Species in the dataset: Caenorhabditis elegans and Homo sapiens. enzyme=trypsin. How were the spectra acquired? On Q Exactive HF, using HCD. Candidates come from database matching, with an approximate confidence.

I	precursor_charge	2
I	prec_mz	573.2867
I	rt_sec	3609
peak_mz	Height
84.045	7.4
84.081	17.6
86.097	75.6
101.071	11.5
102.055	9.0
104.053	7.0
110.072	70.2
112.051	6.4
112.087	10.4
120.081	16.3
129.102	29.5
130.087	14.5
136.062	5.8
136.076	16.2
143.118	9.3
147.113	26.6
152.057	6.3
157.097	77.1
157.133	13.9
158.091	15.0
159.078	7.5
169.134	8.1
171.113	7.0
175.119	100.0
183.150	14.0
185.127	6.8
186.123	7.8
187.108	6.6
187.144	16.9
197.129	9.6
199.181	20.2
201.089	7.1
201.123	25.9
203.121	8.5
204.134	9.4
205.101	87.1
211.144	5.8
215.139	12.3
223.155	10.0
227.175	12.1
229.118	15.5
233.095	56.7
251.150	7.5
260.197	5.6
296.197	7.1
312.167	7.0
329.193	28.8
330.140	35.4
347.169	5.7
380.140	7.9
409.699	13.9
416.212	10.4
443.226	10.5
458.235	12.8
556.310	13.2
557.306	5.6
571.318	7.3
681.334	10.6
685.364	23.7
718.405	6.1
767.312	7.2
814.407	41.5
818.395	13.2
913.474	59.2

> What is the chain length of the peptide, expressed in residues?
Its length is 10 residues.

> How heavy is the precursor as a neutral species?
In daltons, 1144.559, from (m/z − 1.00728) × 2.

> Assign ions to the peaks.
175.119 = y1 +R | 329.193 = y3 +GP | 458.235 = y4 +E | 571.318 = y5 +I | 685.364 = y6 +N | 814.407 = y7 +E | 913.474 = y8 +V | 233.095 = b2 +TM | 158.091 = y1-17 | 312.167 = y3-17 | 205.101 = a2 | 201.123 = internal-VE-28 | 229.118 = internal-VE | 84.045 = immonium E-18 | 86.097 = immonium L/I | 102.055 = immonium E | 104.053 = immonium M | 112.087 = immonium R-17

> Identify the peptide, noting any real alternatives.
1. TMVENIEGPR (confident)